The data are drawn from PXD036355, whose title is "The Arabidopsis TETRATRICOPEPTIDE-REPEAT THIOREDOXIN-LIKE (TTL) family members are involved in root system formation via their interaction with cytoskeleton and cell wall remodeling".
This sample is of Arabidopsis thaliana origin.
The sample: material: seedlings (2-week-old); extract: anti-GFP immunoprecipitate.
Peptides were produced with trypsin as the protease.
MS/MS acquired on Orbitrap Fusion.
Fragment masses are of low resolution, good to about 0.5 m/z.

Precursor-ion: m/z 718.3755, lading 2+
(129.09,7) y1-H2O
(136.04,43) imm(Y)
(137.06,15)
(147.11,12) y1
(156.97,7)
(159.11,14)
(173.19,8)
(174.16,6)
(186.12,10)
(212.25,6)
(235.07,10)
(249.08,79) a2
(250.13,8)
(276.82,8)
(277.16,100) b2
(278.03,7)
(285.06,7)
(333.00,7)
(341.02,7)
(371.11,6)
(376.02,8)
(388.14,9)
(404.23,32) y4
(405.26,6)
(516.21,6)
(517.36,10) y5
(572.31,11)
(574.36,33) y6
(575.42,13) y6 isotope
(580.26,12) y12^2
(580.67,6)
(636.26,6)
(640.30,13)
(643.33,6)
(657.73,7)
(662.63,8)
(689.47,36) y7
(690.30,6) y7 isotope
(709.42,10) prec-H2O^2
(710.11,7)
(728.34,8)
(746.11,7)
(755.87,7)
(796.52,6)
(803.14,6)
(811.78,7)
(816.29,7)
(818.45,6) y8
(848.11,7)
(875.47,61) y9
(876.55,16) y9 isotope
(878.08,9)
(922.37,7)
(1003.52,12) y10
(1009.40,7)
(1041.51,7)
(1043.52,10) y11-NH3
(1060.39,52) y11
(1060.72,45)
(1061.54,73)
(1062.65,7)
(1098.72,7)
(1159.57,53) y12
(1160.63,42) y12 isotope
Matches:
  IYVGQGEN[Deamidated]GIASVK (0.95)
Calculated monoisotopic mass: 1434.7355 Da; Share of listed intensity explained: 60%; Backbone bonds with an ion: 10 of 13; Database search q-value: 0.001; Stretches of unproven order: I1-Y2, A11-V13